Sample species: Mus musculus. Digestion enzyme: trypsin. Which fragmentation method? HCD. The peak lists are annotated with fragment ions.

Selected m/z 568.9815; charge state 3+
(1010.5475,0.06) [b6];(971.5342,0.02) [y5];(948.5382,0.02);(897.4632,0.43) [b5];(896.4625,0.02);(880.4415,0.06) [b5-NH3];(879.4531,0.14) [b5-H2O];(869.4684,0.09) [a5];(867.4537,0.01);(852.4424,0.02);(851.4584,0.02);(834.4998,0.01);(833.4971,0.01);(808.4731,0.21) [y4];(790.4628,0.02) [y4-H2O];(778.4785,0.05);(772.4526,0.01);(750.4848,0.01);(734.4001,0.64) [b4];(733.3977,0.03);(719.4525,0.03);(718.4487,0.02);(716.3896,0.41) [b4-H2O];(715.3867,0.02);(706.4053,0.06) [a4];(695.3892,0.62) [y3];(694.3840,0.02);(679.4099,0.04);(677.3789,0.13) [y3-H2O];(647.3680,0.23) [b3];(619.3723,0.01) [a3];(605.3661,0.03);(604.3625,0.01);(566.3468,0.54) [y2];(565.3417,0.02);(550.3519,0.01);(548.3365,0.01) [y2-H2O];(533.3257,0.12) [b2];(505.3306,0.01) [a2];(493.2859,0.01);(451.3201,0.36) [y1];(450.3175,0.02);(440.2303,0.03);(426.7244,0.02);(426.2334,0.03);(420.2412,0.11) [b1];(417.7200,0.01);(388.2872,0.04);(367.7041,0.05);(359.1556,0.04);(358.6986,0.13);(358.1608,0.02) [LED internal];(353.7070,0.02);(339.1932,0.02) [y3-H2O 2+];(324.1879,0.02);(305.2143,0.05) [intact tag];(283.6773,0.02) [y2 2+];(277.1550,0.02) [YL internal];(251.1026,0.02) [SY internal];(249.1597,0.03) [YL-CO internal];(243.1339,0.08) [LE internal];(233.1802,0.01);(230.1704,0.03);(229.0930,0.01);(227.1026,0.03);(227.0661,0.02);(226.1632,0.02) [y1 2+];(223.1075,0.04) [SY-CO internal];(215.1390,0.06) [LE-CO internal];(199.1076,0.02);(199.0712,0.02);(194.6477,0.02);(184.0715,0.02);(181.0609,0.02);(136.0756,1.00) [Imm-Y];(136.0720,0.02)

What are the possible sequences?
(+304.21)-DLNSYLEDK(+304.21) 0.99

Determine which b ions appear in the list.
b1, b2, b3, b4, b5 and b6.

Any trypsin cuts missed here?
The peptide contains none.

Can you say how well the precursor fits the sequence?
m/z calculated: 568.9815. Resulting error: 0.0 ppm.